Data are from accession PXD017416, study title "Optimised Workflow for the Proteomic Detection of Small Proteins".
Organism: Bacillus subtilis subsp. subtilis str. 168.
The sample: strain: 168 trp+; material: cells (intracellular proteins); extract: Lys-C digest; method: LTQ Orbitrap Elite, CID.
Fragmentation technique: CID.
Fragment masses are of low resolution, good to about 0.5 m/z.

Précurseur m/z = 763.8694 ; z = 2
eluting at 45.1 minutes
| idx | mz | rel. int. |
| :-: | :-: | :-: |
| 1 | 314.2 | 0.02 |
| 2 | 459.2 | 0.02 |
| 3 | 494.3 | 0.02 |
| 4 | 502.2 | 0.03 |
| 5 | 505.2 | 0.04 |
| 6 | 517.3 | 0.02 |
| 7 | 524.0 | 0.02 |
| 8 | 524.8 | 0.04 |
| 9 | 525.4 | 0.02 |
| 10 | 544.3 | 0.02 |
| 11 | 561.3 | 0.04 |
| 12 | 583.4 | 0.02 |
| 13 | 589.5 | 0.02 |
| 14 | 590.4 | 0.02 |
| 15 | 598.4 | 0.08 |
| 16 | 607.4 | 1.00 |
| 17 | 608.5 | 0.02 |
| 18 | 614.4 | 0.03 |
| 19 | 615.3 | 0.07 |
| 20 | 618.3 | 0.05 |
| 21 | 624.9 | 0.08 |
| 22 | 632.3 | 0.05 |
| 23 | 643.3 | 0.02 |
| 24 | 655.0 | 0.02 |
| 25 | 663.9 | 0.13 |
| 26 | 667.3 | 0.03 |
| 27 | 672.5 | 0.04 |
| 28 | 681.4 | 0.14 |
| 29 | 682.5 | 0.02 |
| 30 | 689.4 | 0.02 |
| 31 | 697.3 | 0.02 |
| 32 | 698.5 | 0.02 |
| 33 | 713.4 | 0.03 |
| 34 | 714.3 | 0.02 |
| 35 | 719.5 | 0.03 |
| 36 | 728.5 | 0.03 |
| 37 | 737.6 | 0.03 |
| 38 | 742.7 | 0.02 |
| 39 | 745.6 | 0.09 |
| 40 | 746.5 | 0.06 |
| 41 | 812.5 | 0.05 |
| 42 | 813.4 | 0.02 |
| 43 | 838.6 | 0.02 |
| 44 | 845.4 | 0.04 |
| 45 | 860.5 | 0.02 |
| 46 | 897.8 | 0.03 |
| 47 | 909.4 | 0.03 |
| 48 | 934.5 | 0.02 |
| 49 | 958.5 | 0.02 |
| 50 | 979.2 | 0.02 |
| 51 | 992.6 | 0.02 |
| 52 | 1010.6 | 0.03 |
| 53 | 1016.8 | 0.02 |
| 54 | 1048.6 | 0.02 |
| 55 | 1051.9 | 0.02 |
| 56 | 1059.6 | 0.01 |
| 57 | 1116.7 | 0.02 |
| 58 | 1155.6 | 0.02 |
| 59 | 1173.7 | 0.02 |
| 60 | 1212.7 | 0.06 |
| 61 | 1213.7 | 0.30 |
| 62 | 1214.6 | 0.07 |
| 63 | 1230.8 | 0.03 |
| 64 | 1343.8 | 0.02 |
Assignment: EALPGTIRGDYGMF
Certainty: 0.99
Molecular formula: C68H103N17O21S
Theoretical neutral mass: 1525.7235 Da
Intensity explained: 58%
Bond coverage: 10 of 13
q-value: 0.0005
Source protein: Nucleoside diphosphate kinase (ndk, P31103)
Protein positions: 96-109
Organism: Bacillus subtilis
Specificity: one end was not made by the enzyme
Stretches of unproven order: E1-A2, P4-T6
Peak annotations:
607.4 → y11²⁺
1213.7 → y11
681.4 → b13²⁺
663.9 → y12²⁺
1214.6 → y11 isotope
1212.7 → b12-H2O
632.3 → y5
845.4 → y7
614.4 → y5-H2O
1010.6 → b10
1230.8 → b12
1173.7 → b11
958.5 → y8
838.6 → b8
517.3 → y4